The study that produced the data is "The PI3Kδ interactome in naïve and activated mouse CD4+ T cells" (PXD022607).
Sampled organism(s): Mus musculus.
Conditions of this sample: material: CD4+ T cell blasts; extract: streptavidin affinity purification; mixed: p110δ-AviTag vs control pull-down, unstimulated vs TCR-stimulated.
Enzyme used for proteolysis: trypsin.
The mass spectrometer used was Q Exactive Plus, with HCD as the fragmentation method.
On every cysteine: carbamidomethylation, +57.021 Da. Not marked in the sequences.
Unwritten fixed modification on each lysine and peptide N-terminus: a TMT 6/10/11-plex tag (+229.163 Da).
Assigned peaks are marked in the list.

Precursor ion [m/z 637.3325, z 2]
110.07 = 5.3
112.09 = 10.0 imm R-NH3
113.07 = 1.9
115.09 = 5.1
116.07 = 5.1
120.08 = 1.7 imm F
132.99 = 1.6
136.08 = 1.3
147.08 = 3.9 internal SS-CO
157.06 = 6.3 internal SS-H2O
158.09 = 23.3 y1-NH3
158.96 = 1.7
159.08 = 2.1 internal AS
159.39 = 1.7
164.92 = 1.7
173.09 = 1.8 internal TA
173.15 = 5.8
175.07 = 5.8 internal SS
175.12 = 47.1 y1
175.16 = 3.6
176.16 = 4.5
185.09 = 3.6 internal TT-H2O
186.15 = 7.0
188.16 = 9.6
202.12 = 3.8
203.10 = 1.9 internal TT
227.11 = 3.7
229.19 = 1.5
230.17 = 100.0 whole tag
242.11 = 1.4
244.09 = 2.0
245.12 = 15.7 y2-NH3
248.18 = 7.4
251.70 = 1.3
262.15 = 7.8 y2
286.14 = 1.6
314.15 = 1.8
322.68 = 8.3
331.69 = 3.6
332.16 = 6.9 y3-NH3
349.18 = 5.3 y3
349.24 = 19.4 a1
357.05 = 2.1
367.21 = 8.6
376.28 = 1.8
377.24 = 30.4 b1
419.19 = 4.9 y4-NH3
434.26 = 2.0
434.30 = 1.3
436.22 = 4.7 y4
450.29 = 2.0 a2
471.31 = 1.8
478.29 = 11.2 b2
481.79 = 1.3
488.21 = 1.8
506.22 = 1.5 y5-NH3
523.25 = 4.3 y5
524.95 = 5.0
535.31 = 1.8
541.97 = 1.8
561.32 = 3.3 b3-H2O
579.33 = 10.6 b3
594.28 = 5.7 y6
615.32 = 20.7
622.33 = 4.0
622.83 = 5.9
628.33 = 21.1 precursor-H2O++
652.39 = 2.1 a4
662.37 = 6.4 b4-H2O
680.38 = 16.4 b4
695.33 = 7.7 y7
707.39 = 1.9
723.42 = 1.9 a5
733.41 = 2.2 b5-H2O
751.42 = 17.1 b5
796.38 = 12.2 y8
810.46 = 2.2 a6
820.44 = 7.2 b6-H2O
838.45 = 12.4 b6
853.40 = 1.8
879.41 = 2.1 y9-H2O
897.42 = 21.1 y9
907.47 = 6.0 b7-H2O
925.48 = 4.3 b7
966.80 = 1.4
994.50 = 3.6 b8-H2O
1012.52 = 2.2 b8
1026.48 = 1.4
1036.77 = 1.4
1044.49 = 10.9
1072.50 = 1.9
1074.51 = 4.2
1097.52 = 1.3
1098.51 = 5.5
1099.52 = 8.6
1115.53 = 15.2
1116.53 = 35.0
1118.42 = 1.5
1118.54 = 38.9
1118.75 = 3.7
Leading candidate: FTTTASSSSR
Est. probability: 0.99
Modified residues: only the fixed ones; Molecular formula: C50[13C]4H89N14[15N]O20; Precursor mass error: -0.7 ppm; Backbone bonds with an ion: 9 of 9; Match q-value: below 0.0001; Protein: Myeloid/lymphoid or mixed-lineage leukemia; translocated to, 6 (Mllt6, B1AR10); Organism: Mus musculus; Order taken from the database: none